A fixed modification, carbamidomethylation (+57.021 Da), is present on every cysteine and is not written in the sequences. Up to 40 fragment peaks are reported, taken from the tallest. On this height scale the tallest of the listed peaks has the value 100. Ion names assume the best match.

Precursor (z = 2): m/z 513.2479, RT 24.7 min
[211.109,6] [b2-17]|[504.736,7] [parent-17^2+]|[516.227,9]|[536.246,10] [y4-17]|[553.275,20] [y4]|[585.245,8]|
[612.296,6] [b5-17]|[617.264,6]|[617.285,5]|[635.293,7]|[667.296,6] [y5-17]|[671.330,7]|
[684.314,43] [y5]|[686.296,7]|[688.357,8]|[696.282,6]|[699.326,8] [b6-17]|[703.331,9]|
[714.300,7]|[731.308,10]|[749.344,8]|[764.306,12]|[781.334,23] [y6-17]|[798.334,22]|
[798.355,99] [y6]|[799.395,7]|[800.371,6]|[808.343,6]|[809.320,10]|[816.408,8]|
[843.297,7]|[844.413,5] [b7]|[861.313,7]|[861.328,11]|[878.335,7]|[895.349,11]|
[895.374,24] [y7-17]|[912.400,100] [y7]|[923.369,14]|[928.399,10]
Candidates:
1. LNNMRSQY (0.99)
PTMs: none
Elemental formula: C42H68N14O14S
Precursor mass error: +5.1 ppm
Matched intensity: 60%
From protein: Keratin, type I cytoskeletal 10 (KRT10, P13645)
Location: 318-325
Organism: Homo sapiens
Measured neutral mass: 1024.481 Da
Order not shown by the fragments: R5-Q7

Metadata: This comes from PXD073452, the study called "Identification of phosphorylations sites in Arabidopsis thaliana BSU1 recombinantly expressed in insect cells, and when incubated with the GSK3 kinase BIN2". Derived from Arabidopsis thaliana. The study maps in vitro phosphorylation sites of the Arabidopsis phosphatase BSU1 (Kelch domain, phosphatase domain and full-length protein) expressed in baculovirus-infected insect cells. The proteins were analysed alone (control) or after incubation with the GSK3 kinase BIN2 expressed in E. coli, with ATP and MgCl2. Recombinant proteins run on SDS-PAGE, Coomassie-stained bands excised and digested with trypsin or chymotrypsin; nano-LC C18 reversed-phase separation with data-dependent MS/MS on a timsTOF Pro (PASEF) or Orbitrap Fusion (HCD, ion trap MS2). Peptides were generated by digestion with chymotrypsin.